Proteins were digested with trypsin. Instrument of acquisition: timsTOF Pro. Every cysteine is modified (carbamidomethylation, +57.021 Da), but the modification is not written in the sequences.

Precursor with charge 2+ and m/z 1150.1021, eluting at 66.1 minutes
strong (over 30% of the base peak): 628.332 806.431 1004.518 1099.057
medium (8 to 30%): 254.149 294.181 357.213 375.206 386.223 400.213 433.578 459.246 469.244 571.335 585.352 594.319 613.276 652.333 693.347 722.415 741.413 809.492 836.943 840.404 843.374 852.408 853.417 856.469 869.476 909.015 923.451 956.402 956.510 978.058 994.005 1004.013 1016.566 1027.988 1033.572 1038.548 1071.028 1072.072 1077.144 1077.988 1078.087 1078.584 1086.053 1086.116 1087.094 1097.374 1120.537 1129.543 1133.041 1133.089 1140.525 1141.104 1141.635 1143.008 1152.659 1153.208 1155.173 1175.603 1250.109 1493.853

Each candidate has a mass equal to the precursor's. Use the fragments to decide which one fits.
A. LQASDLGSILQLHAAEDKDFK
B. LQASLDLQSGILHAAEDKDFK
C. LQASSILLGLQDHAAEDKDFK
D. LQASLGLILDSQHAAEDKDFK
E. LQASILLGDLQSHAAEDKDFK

B, namely LQASLDLQSGILHAAEDKDFK.

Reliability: 0.99
Fragment ions: [(294.18, "y(2)"), (400.21, "b(4)"), (628.33, "b(6)"), (652.33, "y(5)"), (741.41, "b(7)"), (852.41, "y(7)"), (869.48, "b(8)"), (923.45, "y(8)"), (956.51, "b(9)"), (994.01, "y(18)^2"), (1141.10, "precursor-H2O^2")]